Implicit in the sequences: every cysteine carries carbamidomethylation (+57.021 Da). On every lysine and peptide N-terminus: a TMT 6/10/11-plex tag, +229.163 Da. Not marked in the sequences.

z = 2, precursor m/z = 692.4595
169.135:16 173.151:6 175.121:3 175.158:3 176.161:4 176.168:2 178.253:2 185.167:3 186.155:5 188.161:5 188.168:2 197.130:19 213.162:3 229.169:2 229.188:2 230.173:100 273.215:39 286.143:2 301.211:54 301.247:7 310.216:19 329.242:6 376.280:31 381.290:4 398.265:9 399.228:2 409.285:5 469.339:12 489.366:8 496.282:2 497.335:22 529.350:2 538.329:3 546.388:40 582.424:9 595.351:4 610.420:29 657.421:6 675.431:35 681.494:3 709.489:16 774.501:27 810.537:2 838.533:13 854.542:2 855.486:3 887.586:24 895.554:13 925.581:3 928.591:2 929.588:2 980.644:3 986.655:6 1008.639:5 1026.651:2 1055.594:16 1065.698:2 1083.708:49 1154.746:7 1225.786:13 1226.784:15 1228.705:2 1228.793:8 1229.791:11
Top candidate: APVLVEGIK
Reliability: 99%
Formula: C59[13C]8H116N12[15N]2O16
Precursor error: +10.2 ppm
Cleavages seen: 8 of 8
Source protein: Isocitrate dehydrogenase [NADP] (Dhaf_1523, B8FP50)
Observed mass: 1382.904 Da
Explained peaks: 169.135 -> internal PV-CO, 185.167 -> internal VL-CO, 197.130 -> internal PV, 213.162 -> internal VL, 230.173 -> whole tag, 273.215 -> a1, 286.143 -> internal VEG, 301.211 -> b1, 310.216 -> internal PVL, 376.280 -> y1, 398.265 -> b2, 399.228 -> internal LVEG, 409.285 -> internal PVLV, 469.339 -> a3, 489.366 -> y2, 497.335 -> b3, 538.329 -> internal PVLVE, 546.388 -> y3, 582.424 -> a4, 595.351 -> internal PVLVEG, 610.420 -> b4, 657.421 -> y4-H2O, 675.431 -> y4, 681.494 -> a5, 709.489 -> b5, 774.501 -> y5, 810.537 -> a6, 838.533 -> b6, 887.586 -> y6, 895.554 -> b7, 980.644 -> a8, 986.655 -> y7, 1008.639 -> b8, 1065.698 -> y8-H2O, 1083.708 -> y8

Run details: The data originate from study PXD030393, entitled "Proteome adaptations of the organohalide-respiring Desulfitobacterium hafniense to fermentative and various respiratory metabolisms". The sample material stems from Desulfitobacterium hafniense DCB-2. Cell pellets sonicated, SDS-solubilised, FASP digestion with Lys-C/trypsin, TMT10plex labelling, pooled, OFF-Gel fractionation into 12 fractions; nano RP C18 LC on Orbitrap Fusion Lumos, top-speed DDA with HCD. Recorded for this sample: strain: DCB-2; material: cells; extract: OFF-Gel peptide fraction; fraction: 07. For digestion, trypsin was used. Data were collected with HCD fragmentation on Orbitrap Fusion Lumos.